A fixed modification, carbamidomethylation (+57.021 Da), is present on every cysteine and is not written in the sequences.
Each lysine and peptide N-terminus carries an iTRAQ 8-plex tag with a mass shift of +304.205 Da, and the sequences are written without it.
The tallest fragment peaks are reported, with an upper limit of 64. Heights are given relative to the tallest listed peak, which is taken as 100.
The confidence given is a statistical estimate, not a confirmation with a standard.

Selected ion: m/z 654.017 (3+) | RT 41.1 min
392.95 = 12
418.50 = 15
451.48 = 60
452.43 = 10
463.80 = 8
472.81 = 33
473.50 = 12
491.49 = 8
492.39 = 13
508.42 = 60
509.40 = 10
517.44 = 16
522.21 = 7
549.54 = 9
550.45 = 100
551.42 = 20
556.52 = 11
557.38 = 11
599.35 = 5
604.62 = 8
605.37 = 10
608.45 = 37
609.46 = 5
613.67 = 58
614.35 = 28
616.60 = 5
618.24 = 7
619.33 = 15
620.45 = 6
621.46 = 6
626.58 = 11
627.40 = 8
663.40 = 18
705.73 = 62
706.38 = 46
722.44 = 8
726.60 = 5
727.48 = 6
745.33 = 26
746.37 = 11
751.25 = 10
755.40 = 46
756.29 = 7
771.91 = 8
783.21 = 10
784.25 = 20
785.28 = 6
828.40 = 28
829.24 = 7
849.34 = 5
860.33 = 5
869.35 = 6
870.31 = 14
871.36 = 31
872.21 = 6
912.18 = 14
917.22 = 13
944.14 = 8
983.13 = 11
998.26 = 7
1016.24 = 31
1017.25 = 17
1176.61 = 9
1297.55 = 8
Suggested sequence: GEYEEAQDAIVK (fairly high, 85%)
Mods: only the fixed ones; Elemental formula: C72[13C]14H138N20[15N]2O29; Bond coverage: 7 of 11; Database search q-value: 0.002; Protein: DNA mismatch repair protein Msh2 (Msh2, P54275); Protein positions: 568-579; Neutral mass: 1959.029 Da
Peak assignments:
451.48,y1 +K
550.45,y2 +V
663.40,y3 +I
849.34,y5 +DA
783.21,b4
492.39,b6 2+ +EA
556.52,b7 2+ +Q
613.67,b8 2+ +D
1297.55,b9 +A
705.73,b10 2+ +I
755.40,b11 2+ +V
726.60,y10-H2O 2+
452.43,y1 13C
551.42,y2 13C

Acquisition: This sample is of Rattus rattus origin. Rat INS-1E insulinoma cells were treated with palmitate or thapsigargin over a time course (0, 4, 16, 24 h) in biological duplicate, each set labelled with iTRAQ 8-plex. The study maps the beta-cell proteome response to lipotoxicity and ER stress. Recorded for this sample: material: INS-1E insulinoma cells; strain: INS-1E. Peptides were produced with trypsin as the protease. Instrument and fragmentation method: LTQ Orbitrap Velos, CID. MS2 resolution: low (0.5 m/z tolerance).